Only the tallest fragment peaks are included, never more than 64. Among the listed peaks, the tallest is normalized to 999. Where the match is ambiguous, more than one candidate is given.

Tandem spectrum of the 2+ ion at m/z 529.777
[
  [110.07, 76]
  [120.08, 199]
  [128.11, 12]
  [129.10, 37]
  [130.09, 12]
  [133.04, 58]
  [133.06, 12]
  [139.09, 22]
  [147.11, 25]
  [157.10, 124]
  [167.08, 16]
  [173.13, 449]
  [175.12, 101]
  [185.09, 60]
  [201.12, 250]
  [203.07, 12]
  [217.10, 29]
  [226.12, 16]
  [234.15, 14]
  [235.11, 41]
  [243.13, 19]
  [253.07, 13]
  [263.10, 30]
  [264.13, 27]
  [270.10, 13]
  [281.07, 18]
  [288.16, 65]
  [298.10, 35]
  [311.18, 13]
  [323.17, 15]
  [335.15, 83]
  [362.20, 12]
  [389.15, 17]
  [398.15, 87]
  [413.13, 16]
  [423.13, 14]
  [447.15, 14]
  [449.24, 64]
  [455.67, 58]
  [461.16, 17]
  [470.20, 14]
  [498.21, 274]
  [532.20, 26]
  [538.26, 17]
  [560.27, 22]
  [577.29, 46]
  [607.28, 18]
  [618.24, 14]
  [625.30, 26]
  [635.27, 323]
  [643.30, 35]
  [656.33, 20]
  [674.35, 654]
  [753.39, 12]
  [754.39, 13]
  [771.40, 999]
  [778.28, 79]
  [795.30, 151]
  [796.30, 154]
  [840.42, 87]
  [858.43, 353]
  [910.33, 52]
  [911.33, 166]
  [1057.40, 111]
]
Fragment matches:
  147.11 y_1
  234.15 y_2
  362.20 y_3
  449.24 y_4
  577.29 y_5
  674.35 y_6
  771.40 y_7
  858.43 y_8
  201.12 b_2
  288.16 b_3
  129.10 y_1-H2O
  130.09 y_1-NH3
  656.33 y_6-H2O
  753.39 y_7-H2O
  840.42 y_8-H2O
  173.13 a_2
  157.10 int. SP-CO
  167.08 int. SP-H2O
  185.09 int. SP
  226.12 int. PQ
  323.17 int. PPQ
  538.26 int. PPQSQ
  625.30 int. PPQSQS
Best candidate: SLSPPQSQSK, 99%
Molecular formula: C44H75N13O17; Theoretical neutral mass: 1057.5404 Da; Bond coverage: 8 of 9; Neutral mass: 1057.539 Da; Order not fixed by the main ion series: S1-L2
Probably mixed in: FDC(cam)HYC(cam)R/2 at m/z 529.20, with y_1 175.12, b_2 263.10, y_2 335.15, b_3 423.13, y_3 498.21, y_4 635.27, y_5 795.30, y_6 910.33

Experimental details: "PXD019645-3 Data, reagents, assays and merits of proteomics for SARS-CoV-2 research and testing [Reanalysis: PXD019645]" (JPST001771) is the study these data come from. Sample conditions: material: cells. Digestion was done with trypsin. MS instrument: Orbitrap Fusion Lumos.